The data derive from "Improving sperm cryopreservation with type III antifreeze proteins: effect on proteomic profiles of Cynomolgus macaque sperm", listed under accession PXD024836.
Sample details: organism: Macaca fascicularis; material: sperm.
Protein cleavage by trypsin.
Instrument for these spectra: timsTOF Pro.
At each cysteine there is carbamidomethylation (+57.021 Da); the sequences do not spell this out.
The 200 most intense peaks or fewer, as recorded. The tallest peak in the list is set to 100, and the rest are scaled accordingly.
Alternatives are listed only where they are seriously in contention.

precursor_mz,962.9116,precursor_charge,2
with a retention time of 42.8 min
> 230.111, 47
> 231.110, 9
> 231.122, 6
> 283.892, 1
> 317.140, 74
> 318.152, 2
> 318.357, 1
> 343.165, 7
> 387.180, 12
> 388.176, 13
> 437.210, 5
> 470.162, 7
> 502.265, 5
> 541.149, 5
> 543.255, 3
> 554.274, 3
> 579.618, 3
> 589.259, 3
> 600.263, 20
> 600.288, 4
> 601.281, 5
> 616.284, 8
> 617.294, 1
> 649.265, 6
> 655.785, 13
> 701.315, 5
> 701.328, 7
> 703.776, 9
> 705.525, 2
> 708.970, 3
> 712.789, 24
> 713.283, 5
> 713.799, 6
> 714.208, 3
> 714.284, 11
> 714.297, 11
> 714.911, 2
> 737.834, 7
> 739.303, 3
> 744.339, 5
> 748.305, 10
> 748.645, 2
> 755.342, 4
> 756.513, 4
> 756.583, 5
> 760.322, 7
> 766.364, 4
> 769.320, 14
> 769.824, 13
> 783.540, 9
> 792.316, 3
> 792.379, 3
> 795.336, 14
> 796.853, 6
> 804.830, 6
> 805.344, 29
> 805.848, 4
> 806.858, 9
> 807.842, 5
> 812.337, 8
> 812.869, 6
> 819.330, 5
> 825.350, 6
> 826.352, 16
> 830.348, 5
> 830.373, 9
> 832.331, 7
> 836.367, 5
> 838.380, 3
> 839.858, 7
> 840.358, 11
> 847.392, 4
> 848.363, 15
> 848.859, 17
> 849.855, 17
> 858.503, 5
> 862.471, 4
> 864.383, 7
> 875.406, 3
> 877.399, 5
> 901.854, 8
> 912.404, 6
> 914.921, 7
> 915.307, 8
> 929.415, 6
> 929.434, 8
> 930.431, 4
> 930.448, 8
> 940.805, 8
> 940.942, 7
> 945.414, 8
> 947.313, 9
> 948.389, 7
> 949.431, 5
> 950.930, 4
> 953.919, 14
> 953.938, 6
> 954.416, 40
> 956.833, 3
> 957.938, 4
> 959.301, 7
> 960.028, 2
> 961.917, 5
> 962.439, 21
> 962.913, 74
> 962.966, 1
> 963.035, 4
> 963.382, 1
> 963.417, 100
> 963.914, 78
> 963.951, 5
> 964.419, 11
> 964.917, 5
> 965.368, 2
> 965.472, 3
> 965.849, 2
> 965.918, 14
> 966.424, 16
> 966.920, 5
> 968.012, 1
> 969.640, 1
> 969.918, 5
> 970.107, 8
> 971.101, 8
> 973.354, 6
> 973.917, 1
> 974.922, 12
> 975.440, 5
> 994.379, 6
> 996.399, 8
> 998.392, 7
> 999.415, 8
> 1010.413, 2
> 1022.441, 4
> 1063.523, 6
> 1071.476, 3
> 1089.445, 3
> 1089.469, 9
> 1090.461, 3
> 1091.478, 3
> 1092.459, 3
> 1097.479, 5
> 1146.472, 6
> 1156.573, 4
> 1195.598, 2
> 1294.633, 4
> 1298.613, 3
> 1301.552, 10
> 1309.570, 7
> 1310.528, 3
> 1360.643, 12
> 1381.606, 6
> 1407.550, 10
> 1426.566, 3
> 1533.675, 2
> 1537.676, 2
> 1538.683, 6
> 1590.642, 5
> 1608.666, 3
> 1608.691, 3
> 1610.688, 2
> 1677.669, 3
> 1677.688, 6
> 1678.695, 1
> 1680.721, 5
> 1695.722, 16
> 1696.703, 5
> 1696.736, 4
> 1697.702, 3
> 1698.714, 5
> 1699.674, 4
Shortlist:
1. EGLHYTEVCGYDIASPN | almost certain
PTMs: only the fixed ones
Elemental formula: C83H121N21O30S
Theoretical neutral mass: 1923.8309 Da
Intensity explained: 35%
Bonds covered: 12 of 16
Observed mass: 1923.809 Da
Residues the ladder does not order: E1-H4, P16-N17
Assigned peaks: 230.111 -> y2, 317.140 -> y3, 388.176 -> y4, 437.210 -> b4, 600.263 -> b5, 616.284 -> y6, 701.328 -> b6, 703.776 -> b12-18^2, 712.789 -> b12^2, 760.322 -> b13-18^2, 769.320 -> b13^2, 769.824 -> b13^2 13C, 804.830 -> y14-17^2, 812.337 -> b7-18, 819.330 -> y8-17, 830.373 -> b7, 836.367 -> y8, 848.363 -> b15^2, 848.859 -> b15^2 13C, 929.434 -> b8, 930.431 -> b8 13C, 953.919 -> precursor-18^2, 954.416 -> precursor-17^2, 962.913 -> precursor^2, 996.399 -> y9, 1089.469 -> b9, 1146.472 -> b10, 1309.570 -> b11, 1537.676 -> b13, 1608.666 -> y14-17, 1608.691 -> b14, 1677.688 -> b15-18, 1678.695 -> b15-18 13C, 1695.722 -> b15, 1696.736 -> b15 13C